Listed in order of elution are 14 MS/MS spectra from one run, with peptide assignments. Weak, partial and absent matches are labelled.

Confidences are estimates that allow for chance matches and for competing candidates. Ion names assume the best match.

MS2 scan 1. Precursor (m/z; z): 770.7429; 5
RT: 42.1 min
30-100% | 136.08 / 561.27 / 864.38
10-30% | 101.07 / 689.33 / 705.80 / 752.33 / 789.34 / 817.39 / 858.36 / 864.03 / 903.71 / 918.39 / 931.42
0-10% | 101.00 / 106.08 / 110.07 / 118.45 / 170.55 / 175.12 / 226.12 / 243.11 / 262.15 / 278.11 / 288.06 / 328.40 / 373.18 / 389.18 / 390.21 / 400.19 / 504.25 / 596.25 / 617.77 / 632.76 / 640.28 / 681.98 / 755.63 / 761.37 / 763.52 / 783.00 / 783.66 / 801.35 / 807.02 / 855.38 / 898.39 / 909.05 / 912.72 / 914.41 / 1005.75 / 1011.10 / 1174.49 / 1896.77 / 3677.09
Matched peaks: 175.12 y1+ +R, 262.15 y2+ +S, 390.21 y3+ +Q, 504.25 y4+ +N, 561.27 y5+ +G, 689.33 y6+ +Q, 817.39 y7+ +Q, 931.42 y8+ +N, 640.28 b10++, 705.80 b11++ +M, 918.39 b15++, 864.03 b21+++, 373.18 y3-NH3+, 400.19 y7-H2O++, 914.41 y8-NH3+, 1174.49 b19-NH3++, 101.07 a1+, 226.12 internal PQ, 243.11 internal NQ, 278.11 internal YN, 110.07 imm(H), 136.08 imm(Y)
Candidates, best first:
1. QDQQQDDRQHMPAQEYHQTPQYYNQQGNQSR via the M+3 peak, 0.90

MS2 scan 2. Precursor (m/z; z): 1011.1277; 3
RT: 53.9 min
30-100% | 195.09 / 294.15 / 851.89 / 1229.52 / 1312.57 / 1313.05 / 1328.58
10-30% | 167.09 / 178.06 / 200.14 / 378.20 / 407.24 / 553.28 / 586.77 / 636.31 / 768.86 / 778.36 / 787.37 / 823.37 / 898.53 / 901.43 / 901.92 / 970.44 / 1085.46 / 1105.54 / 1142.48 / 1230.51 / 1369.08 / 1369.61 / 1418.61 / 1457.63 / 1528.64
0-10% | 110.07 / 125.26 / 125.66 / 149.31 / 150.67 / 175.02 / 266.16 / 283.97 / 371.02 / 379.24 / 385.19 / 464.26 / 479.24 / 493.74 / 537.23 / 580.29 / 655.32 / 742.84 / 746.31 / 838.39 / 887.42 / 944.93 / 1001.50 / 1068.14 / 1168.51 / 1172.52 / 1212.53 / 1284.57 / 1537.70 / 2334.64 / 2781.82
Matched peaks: 378.20 y4+, 479.24 y5+ +T, 580.29 y6+ +T, 823.37 y8+ +NE, 970.44 y9+ +F, 1085.46 y10+ +D, 1142.48 y11+ +G, 1229.52 y12+ +S, 1328.58 y13+ +V, 1457.63 y14+ +E, 1528.64 y15+ +A, 1168.51 y24++, 1312.57 y28++, 1369.08 y29++ +L, 195.09 b2+ +GH, 294.15 b3+ +V, 407.24 b4+ +L, 464.26 b5+ +G, 493.74 b11++, 1172.52 b13+ +AD, 586.77 b13++, 636.31 b14++ +V, 787.37 b18++, 851.89 b19++ +E, 901.43 b20++ +V, 944.93 b21++ +S, 742.84 b17-H2O++, 778.36 b18-H2O++, 167.09 a2+, 266.16 a3+, 379.24 a4+, 110.07 imm(H), 901.92 b20++ 13C
Candidates, best first:
1. GHVLGGSSPGHADVGSSAEVSGDFNETTSSGK via the M+1 peak, 0.99

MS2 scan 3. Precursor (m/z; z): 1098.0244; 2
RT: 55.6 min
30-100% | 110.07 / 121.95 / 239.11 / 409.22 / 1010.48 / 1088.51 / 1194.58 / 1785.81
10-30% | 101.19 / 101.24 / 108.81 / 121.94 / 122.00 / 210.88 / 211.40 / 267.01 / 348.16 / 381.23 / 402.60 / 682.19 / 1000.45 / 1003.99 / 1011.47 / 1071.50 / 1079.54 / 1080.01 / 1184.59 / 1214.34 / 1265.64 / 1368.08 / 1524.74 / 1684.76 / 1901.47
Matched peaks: 1010.48 y10+, 1194.58 y12+ +AI, 1265.64 y13+ +A, 1524.74 y16+ +AST, 1684.76 y17+ +C[Carbamidomethyl], 1785.81 y18+ +T, 239.11 b2+ +HT, 409.22 b4+ +GI, 1000.45 b10+, 1071.50 b11+ +A, 1184.59 b12+ +I, 381.23 a4+, 1088.51 precursor-H2O++, 110.07 imm(H)
Candidates, best first:
1. HTGITC[Carbamidomethyl]ASTAAISESTSVSASR via the M+1 peak, 0.90

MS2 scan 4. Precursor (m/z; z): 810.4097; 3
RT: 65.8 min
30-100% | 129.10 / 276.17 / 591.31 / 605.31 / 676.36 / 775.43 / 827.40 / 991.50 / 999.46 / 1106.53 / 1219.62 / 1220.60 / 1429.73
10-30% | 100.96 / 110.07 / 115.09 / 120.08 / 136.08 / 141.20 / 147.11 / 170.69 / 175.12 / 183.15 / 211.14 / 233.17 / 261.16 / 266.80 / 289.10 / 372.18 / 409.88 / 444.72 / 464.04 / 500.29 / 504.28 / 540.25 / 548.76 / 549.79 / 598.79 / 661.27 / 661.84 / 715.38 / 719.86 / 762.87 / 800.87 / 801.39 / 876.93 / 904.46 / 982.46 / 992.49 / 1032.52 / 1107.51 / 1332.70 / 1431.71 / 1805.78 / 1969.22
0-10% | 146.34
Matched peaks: 175.12 y1+ +R, 276.17 y2+ +T, 504.28 y4+ +LD, 676.36 y6+ +AT, 775.43 y7+ +V, 904.46 y8+ +E, 991.50 y9+ +S, 1106.53 y10+ +D, 1219.62 y11+ +L, 1332.70 y12+ +I, 1429.73 y13+ +P, 715.38 y13++, 372.18 b3+ +KQD, 500.29 b4+ +K, 999.46 b8+, 548.76 b9++ +P, 605.31 b10++ +I, 661.84 b11++ +L, 762.87 b13++ +DS, 827.40 b14++ +E, 876.93 b15++ +V, 120.08 b2-H2O++, 982.46 b8-NH3+, 540.25 b9-NH3++, 183.15 internal PI-CO, 211.14 internal PI, 289.10 internal C[Carbamidomethyl]Q
Candidates, best first:
1. KQDKPNC[Carbamidomethyl]QPILDSEVATLDTR via the M+1 peak, 0.99

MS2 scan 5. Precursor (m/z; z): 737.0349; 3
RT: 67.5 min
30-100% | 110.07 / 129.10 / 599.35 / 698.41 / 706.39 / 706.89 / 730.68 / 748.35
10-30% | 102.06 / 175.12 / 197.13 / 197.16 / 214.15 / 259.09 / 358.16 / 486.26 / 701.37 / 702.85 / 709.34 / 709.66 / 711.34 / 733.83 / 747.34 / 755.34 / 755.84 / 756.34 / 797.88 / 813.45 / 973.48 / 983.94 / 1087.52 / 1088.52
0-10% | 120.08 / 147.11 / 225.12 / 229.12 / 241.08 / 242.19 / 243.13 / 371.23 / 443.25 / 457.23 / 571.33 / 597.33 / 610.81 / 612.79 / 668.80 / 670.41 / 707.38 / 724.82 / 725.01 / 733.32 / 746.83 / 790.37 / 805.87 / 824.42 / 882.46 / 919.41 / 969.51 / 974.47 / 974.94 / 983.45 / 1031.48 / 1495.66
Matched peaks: -
Candidates, best first: unassigned

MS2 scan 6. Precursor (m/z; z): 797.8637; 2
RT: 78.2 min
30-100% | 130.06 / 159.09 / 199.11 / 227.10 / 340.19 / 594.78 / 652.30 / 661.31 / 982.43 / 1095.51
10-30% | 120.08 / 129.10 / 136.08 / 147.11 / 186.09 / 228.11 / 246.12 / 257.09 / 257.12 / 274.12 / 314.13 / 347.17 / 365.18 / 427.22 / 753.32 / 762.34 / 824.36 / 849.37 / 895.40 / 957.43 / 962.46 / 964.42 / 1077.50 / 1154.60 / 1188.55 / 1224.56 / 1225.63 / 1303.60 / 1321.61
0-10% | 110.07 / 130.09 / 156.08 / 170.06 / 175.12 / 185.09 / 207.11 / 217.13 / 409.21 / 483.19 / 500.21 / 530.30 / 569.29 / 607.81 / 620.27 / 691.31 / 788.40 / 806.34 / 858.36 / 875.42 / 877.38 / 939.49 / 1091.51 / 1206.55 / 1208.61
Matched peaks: 147.11 y1+ +K, 365.18 y2+ +W[Dioxidation], 753.32 y5+ +C[Carbamidomethyl]EV, 824.36 y6+ +A, 895.40 y7+ +A, 982.43 y8+ +S, 1095.51 y9+ +L, 1224.56 y10+ +E, 1321.61 y11+ +P, 661.31 y11++, 274.12 b2+ +WS, 500.21 b4+ +PE, 129.10 y1-H2O+, 130.09 y1-NH3+, 347.17 y2-H2O+, 806.34 y6-H2O+, 877.38 y7-H2O+, 964.42 y8-H2O+, 1077.50 y9-H2O+, 1206.55 y10-H2O+, 1303.60 y11-H2O+, 652.30 y11-H2O++, 246.12 a2+, 185.09 internal SP, 199.11 internal PE-CO, 227.10 internal PE, 314.13 internal SPE, 340.19 internal PEL, 427.22 internal SPEL, 569.29 internal PELSAA, 159.09 imm(W)
Candidates, best first:
1. WSPELSAAC[Carbamidomethyl]EVW[Dioxidation]K, 0.90

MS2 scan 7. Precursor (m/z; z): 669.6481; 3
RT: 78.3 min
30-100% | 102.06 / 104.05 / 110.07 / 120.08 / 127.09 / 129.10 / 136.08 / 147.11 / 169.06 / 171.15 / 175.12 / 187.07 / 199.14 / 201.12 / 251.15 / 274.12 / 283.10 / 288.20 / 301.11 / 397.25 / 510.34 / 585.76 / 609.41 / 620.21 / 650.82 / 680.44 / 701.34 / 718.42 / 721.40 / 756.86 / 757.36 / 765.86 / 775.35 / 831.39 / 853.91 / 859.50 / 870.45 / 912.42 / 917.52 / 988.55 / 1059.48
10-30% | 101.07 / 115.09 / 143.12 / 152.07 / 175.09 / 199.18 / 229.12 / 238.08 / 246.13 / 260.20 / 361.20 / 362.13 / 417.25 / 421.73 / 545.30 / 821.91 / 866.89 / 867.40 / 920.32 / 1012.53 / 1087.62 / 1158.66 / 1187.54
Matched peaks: -
Candidates, best first: not identified

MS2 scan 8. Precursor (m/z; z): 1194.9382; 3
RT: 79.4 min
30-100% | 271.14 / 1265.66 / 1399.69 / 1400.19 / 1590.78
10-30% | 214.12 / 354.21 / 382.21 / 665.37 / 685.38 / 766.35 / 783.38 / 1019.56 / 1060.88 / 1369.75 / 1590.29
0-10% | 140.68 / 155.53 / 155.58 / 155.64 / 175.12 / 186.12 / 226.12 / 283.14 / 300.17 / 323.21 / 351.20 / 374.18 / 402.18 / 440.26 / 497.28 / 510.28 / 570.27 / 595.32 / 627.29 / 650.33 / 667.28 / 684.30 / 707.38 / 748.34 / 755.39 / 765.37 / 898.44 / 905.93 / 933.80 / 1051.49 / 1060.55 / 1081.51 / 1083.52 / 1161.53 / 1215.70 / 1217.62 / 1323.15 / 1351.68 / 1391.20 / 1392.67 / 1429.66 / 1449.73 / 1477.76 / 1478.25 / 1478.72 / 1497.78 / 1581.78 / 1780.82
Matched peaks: 175.12 y1+ +R, 440.26 y4+ +PPA, 497.28 y5+ +G, 665.37 y7+ +PA, 1019.56 y11+, 510.28 y11++, 1215.70 y13+ +PV, 1369.75 y15+ +PG, 685.38 y15++, 1497.78 y16+ +Q, 1217.62 y25++, 1323.15 y27++ +NP, 1351.68 y28++ +G, 1400.19 y29++ +P, 1449.73 y30++ +V, 1478.25 y31++ +G, 1590.78 y33++ +PQ, 214.12 b2+ +NV, 271.14 b3+ +G, 402.18 b4+ +M, 627.29 b6+ +PQ, 684.30 b7+ +G, 783.38 b8+ +V, 1051.49 b11+ +PGN, 1391.20 y29-H2O++, 1581.78 y33-H2O++, 667.28 b7-NH3+, 765.37 b8-H2O+, 766.35 b8-NH3+, 186.12 a2+, 374.18 a4+, 755.39 a8+, 226.12 internal PQ, 283.14 internal PQG, 351.20 internal PGPV, 382.21 internal PQGV
Candidates, best first:
1. NVGMPQGVPGNPPLGQHGQ[Deamidated]SMQPGPVPGSLPAGPPAR via the M+1 peak, 0.30
2. NVGMPQGVPGNPPLGQ[Deamidated]HGQSMQPGPVPGSLPAGPPAR via the M+1 peak, 0.25
3. NVGMPQGVPGNPPLGQHGQSMQ[Deamidated]PGPVPGSLPAGPPAR via the M+1 peak, 0.15
4. NVGMPQGVPGNPPLGQHGQSMQPGPVPGSLPAGPPAR via the M+2 peak, 0.15

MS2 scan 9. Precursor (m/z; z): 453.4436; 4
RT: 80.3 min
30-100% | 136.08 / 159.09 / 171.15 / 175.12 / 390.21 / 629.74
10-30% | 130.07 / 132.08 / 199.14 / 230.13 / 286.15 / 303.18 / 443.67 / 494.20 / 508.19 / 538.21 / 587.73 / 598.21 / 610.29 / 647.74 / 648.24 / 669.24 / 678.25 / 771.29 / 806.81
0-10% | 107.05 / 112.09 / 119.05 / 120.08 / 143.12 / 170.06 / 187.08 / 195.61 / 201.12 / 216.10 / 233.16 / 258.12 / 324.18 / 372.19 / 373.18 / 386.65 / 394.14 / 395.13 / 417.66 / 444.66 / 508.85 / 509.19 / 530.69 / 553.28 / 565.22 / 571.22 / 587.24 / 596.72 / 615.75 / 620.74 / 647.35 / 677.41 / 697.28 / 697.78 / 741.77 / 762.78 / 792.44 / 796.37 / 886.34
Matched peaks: 175.12 y1+ +R, 303.18 y2+ +Q, 390.21 y3+ +S, 195.61 y3++, 553.28 y4+ +Y, 610.29 y5+ +G, 796.37 y6+ +W, 596.72 y9++ +D[Cation:Ca]NE, 678.25 y10++ +Y, 771.29 y11++ +W, 806.81 y12++ +A, 199.14 b2+ +VV, 886.34 b7+, 286.15 y2-NH3+, 372.19 y3-H2O+, 373.18 y3-NH3+, 669.24 y10-H2O++, 762.78 y11-NH3++, 171.15 a2+, 216.10 internal SQ, 230.13 internal AW-CO, 258.12 internal AW, 112.09 imm(R-NH3), 136.08 imm(Y), 159.09 imm(W)
Candidates, best first:
1. VVAWYDNEWGYSQR with a calcium ion in place of two protons (+37.947 Da); the site is not settled, 0.90

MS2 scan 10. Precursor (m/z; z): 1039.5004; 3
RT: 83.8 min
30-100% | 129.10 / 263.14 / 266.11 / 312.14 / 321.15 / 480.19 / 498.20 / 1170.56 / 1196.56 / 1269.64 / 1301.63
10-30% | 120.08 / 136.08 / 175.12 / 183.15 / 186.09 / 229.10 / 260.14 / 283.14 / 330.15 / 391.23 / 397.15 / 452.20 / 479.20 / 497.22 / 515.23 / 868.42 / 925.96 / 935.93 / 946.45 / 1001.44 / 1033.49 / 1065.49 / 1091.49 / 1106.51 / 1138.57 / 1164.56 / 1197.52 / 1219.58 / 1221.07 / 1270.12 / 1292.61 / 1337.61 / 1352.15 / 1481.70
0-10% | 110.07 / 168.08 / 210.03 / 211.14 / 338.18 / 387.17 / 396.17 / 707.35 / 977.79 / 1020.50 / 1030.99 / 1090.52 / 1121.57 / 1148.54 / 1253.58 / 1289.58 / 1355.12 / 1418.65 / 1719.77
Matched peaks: 263.14 y2+ +PF, 391.23 y3+ +K, 1481.70 y12+, 1090.52 y18++, 1196.56 y20++ +PD, 1301.63 y22++ +PL, 1352.15 y23++ +T, 186.09 b2+ +QG, 283.14 b3+ +P, 515.23 b5+ +MT, 1164.56 y20-CH4SO++, 1292.61 y22-H2O++, 168.08 b2-H2O+, 266.11 b3-NH3+, 396.17 b4-H2O+, 397.15 b4-NH3+, 497.22 b5-H2O+, 498.20 b5-NH3+, 707.35 b7-H2O+, 1253.58 b22-H2O++, 1289.58 b23-NH3++, 1355.12 b24-NH3++, 1418.65 b25-H2O++, 1033.49 precursor-H2O+++, 183.15 internal PL-CO, 211.14 internal PL, 229.10 internal PM, 260.14 internal MK, 312.14 internal PMT-H2O, 330.15 internal PMT, 387.17 internal GPMT, 110.07 imm(H), 120.08 imm(F)
Candidates, best first:
1. QGPMTPLPDM[Oxidation]VTIHTPKEEEEFAMKPF, 0.80
2. QGPMTPLPDMVTIH[Oxidation]TPKEEEEFAMKPF, 0.05

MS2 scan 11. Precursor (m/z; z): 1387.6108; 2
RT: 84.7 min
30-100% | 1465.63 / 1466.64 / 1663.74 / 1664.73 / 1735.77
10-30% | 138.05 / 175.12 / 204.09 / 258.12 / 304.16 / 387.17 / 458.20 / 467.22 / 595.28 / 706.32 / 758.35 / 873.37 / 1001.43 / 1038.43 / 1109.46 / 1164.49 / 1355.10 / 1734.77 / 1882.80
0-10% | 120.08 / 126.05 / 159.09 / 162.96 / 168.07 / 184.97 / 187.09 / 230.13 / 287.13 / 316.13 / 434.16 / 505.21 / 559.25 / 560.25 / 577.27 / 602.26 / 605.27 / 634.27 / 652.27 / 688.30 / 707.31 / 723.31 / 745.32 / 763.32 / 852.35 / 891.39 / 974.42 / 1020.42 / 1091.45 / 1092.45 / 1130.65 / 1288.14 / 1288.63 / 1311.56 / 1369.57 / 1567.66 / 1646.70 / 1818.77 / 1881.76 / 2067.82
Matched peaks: 175.12 y1+ +R, 304.16 y2+ +E, 467.22 y3+ +Y, 595.28 y4+ +Q, 758.35 y5+ +Y, 873.37 y6+ +D, 1001.43 y7+ +Q, 1164.49 y8+ +Y, 1311.56 y9+ +F, 1465.63 y11+ +PG, 1663.74 y13+ +PT, 1734.77 y14+ +A, 258.12 b2+ +AW, 387.17 b3+ +E, 458.20 b4+ +A, 605.27 b5+ +F, 706.32 b6+ +T, 1038.43 b9+ +GQM[Oxidation], 1109.46 b10+ +A, 287.13 y2-NH3+, 577.27 y4-H2O+, 1646.70 y13-NH3+, 688.30 b6-H2O+, 745.32 b7-H2O+, 1020.42 b9-H2O+, 1091.45 b10-H2O+, 1092.45 b10-NH3+, 1882.80 b17-NH3+, 230.13 a2+, 316.13 internal WE, 120.08 imm(F), 159.09 imm(W), 1466.64 y11+ 13C, 1664.73 y13+ 13C, 1735.77 y14+ 13C
Candidates, best first:
1. AWEAFTGQM[Oxidation]APTPGFYQDYQYER via the M+2 peak, 0.99

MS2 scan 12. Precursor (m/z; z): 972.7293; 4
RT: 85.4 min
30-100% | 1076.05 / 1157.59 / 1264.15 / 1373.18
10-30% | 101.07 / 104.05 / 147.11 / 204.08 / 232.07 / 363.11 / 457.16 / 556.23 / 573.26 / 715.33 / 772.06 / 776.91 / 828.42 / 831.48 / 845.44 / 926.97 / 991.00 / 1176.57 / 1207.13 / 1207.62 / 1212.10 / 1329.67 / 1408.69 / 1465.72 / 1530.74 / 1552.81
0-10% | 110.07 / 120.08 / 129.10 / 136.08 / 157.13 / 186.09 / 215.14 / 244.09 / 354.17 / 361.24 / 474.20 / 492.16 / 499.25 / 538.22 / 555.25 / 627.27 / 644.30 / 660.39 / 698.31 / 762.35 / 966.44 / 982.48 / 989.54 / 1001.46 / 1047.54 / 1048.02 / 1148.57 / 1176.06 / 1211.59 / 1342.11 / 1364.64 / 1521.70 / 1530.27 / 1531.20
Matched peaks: 147.11 y1+ +K, 361.24 y3+ +TL, 660.39 y6+ +GLE, 989.54 y9+ +SEL, 1552.81 y14+, 776.91 y14++, 845.44 y15++ +H, 926.97 y16++ +Y, 991.00 y17++ +Q, 1047.54 y18++ +L, 1076.05 y19++ +G, 1157.59 y20++ +Y, 772.06 y20+++, 1207.13 y21++ +V, 1264.15 y22++ +N, 1329.67 y23++ +M, 1373.18 y24++ +S, 1408.69 y25++ +A, 1465.72 y26++ +N, 1176.57 y32+++, 474.20 b5+, 573.26 b6+ +V, 644.30 b7+ +A, 715.33 b8+ +A, 828.42 b9+ +I, 129.10 y1-H2O+, 982.48 y17-NH3++, 1148.57 y20-H2O++, 457.16 b5-NH3+, 555.25 b6-H2O+, 556.23 b6-NH3+, 627.27 b7-NH3+, 698.31 b8-NH3+, 186.09 internal QG, 215.14 internal TL, 244.09 internal EN, 101.07 imm(Q), 104.05 imm(M), 110.07 imm(H), 136.08 imm(Y)
Candidates, best first:
1. SSQGNVAAIENASMNVYGLQYHPEVTHSELGLETLK via the M+1 peak, 0.98

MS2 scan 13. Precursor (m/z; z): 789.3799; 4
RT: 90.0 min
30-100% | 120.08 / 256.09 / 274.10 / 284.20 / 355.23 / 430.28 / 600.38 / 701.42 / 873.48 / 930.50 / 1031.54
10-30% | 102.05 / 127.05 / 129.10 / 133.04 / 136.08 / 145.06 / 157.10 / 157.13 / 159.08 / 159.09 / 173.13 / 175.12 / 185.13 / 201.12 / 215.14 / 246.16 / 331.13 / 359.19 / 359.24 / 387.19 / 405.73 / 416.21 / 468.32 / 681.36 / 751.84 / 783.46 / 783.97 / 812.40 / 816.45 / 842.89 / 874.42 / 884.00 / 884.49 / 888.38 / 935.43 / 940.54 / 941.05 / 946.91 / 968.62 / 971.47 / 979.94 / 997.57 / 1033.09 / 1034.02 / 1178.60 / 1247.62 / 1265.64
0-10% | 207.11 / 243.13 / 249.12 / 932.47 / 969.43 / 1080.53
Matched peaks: 175.12 y1+ +R, 246.16 y2+ +A, 359.24 y3+ +I, 430.28 y4+ +A, 600.38 y6+ +GI, 701.42 y7+ +T, 816.45 y8+ +D, 873.48 y9+ +G, 930.50 y10+ +G, 1031.54 y11+ +T, 1178.60 y12+ +F, 1265.64 y13+ +S, 145.06 b2+ +GS, 274.10 b3+ +E, 387.19 b4+ +I, 888.38 b16++, 127.05 b2-H2O+, 256.09 b3-H2O+, 359.19 a4+, 157.13 internal IA-CO, 159.08 internal TG, 173.13 internal TV-CO, 185.13 internal IA, 201.12 internal TV, 215.14 internal LT, 243.13 internal EI, 249.12 internal FT, 331.13 internal TGGD, 355.23 internal GIAI, 102.05 imm(E), 120.08 imm(F), 133.04 imm(C(cam))
Candidates, best first:
1. GSEIGDFLTM[Oxidation]HPTVNC[Carbamidomethyl]ISFTGGDTGIAIAR via the M+1 peak, 0.85
2. GSEIGDFLTMH[Oxidation]PTVNC[Carbamidomethyl]ISFTGGDTGIAIAR via the M+1 peak, 0.10

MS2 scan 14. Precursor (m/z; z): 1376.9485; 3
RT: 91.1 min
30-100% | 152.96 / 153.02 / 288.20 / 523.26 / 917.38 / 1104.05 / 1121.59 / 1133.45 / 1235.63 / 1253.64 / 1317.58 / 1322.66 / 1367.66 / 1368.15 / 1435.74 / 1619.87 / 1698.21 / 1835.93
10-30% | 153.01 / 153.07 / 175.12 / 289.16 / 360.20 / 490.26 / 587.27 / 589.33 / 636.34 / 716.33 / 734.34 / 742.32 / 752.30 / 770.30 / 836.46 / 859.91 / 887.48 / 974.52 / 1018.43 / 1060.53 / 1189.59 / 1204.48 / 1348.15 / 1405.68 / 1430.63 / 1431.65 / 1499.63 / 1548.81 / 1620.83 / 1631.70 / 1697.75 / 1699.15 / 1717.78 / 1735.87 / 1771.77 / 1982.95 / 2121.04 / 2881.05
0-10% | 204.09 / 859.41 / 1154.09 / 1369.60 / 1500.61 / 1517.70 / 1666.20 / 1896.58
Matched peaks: 175.12 y1+ +R, 288.20 y2+ +I, 490.26 y4+ +SD, 589.33 y5+ +V, 887.48 y8+ +GQI, 974.52 y9+ +S, 1405.68 y13+, 859.91 y16++ +PTD, 1369.60 y24++, 1500.61 y26++ +FD, 1698.21 y30++, 1771.77 y31++ +F, 587.27 b7+, 734.34 b8+ +F, 716.33 b8-H2O+, 1697.75 b16-NH3+
Candidates, best first:
1. AATSGQAFPQAVFDHWEM[Oxidation]MSSDPTDN[Deamidated]STQSGQIVSDIR, 0.25
2. AATSGQAFPQAVFDHWEM[Oxidation]MSSDPTDNSTQ[Deamidated]SGQIVSDIR, 0.25
3. AATSGQAFPQAVFDHWEMM[Oxidation]SSDPTDN[Deamidated]STQSGQIVSDIR, 0.20
4. AATSGQAFPQAVFDHW[Oxidation]EMMSSDPTDN[Deamidated]STQSGQIVSDIR, 0.10

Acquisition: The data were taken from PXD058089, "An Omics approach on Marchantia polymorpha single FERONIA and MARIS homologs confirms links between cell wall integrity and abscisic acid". Sample species: Marchantia polymorpha. The protease used was trypsin. Acquired on Q Exactive Plus with HCD.